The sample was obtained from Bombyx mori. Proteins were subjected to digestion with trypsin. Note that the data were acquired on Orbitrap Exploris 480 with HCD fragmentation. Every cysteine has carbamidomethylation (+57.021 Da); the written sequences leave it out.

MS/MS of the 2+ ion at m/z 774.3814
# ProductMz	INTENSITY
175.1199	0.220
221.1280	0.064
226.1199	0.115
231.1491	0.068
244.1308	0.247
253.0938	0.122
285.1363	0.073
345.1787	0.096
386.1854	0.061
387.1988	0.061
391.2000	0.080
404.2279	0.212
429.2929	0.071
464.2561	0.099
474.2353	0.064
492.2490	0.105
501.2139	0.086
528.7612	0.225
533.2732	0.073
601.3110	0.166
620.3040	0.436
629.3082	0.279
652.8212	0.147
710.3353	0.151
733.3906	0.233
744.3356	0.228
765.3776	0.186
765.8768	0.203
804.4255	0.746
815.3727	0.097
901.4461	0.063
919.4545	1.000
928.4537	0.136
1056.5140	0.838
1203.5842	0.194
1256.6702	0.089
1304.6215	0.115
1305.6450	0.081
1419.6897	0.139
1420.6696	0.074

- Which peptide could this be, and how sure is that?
  KN(+0.98)TFHDAISETQR (0.99)

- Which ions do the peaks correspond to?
  175.1199 is y1; 226.1199 is b2-H2O; 244.1308 is b2; 253.0938 is internal HD; 285.1363 is internal FH; 345.1787 is b3; 386.1854 is internal TFH; 387.1988 is y3-NH3; 404.2279 is y3; 464.2561 is a4; 474.2353 is b4-H2O; 492.2490 is b4; 501.2139 is internal N(+0.98)TFH; 528.7612 is y9²⁺; 533.2732 is y4; 601.3110 is a5; 620.3040 is y5; 629.3082 is b5; 652.8212 is y11²⁺; 710.3353 is y12²⁺; 733.3906 is y6; 744.3356 is b6; 765.3776 is parent-H2O²⁺; 765.8768 is parent-H2O²⁺ isotope; 804.4255 is y7; 815.3727 is b7; 901.4461 is y8-H2O; 919.4545 is y8; 928.4537 is b8; 1056.5140 is y9; 1203.5842 is y10; 1304.6215 is y11

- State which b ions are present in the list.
  b2, b3, b4, b5, b6, b7 and b8.